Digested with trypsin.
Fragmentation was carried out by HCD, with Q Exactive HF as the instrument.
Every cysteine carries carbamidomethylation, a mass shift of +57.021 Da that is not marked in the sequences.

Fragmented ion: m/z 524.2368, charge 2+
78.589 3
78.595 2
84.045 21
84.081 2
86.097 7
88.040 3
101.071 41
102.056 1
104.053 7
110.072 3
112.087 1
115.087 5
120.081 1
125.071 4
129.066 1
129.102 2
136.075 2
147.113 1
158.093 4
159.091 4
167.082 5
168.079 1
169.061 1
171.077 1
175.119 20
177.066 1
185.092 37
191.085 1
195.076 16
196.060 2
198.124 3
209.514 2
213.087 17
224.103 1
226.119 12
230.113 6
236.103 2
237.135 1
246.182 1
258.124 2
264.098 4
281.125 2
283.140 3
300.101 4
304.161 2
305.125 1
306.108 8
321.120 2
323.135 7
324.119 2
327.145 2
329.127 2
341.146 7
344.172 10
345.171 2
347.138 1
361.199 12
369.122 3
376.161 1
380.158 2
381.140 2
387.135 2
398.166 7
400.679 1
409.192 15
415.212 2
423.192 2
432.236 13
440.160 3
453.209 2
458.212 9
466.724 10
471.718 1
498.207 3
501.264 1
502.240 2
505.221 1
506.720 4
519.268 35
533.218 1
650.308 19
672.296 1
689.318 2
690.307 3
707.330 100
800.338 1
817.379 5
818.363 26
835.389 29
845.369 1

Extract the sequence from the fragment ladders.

The precursor ion (m/z 524.2368, charge 2+) has a neutral mass of 1046.459 Da.

The y ladder begins at 19.018 (water plus a proton) and is read from the C-terminus:
y1 175.119: +156.101 = R
y2 361.199: +186.080 = W
y3 432.236: +71.037 = A
y4 519.268: +87.032 = S
y5 650.308: +131.040 = M
y6 707.330: +57.022 = G
y7 835.389: +128.059 = Q
End of the y ladder to MH+: 212.08 = maybe D + P; order not shown

With a proton (1.007) as the starting point, the b ladder from the N-terminus reads:
b2 213.087: +212.080 = maybe D + P; order not shown
b3 341.146: +128.059 = Q
b4 398.166: +57.020 = G

What the steps support is <212.080>QGMSAWR; they leave the rest open.

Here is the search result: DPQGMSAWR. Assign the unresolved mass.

212.080 = DP (calculated 212.080)
The peptide's calculated mass is 1046.460 Da.

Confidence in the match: 99%
Explained peaks:
y1 +R	175.119
y2 +W	361.199
y3 +A	432.236
y4 +S	519.268
y5 +M	650.308
y6 +G	707.330
y7 +Q	835.389
y8++ +P	466.724
b2 +DP	213.087
b3 +Q	341.146
b4 +G	398.166
y1-NH3	158.093
y2-NH3	344.172
y3-NH3	415.212
y4-NH3	502.240
y6-H2O	689.318
y6-NH3	690.307
y7-H2O	817.379
y7-NH3	818.363
y7-H2O++	409.192
y8-NH3++	458.212
b2-H2O	195.076
b3-H2O	323.135
b3-NH3	324.119
b4-H2O	380.158
b4-NH3	381.140
a1	88.040
a2	185.092
internal-PQ-CO	198.124
internal-PQ	226.119
internal-AW	258.124
internal-PQG	283.140
internal-GMSA	347.138
immonium Q-NH3	84.045
immonium Q	101.071
immonium M	104.053
immonium R-NH3	112.087
immonium W	159.091